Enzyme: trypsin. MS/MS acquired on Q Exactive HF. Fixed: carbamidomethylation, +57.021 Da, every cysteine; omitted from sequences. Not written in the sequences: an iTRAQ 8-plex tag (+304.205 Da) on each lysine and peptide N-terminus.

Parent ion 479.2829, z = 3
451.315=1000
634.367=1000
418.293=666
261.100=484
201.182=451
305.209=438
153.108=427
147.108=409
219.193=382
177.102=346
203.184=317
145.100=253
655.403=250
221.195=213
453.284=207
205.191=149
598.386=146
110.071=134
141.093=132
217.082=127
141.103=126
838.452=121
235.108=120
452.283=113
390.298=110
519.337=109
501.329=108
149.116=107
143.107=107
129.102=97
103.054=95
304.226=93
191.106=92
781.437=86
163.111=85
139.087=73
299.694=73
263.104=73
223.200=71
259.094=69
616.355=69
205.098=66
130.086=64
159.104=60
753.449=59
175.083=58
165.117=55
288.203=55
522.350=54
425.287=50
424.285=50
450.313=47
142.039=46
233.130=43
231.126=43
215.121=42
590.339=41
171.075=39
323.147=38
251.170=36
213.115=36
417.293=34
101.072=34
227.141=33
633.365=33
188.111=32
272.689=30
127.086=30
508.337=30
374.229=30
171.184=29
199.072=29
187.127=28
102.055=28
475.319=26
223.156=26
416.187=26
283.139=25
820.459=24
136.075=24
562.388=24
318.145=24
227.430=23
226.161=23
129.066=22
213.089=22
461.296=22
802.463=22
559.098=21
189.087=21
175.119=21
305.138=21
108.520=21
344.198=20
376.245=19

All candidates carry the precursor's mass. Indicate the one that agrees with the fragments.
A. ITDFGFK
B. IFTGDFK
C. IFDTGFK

The answer is A.

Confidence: high
Fragment assignments:
y1(2+): 226.161
y2(2+): 299.694
whole tag: 305.209
a1: 390.298
b1: 418.293
y1: 451.315
b2-H2O: 501.329
b2: 519.337
y2: 598.386
b3-H2O: 616.355
b3: 634.367
y3: 655.403
b4: 781.437
y4: 802.463
b5: 838.452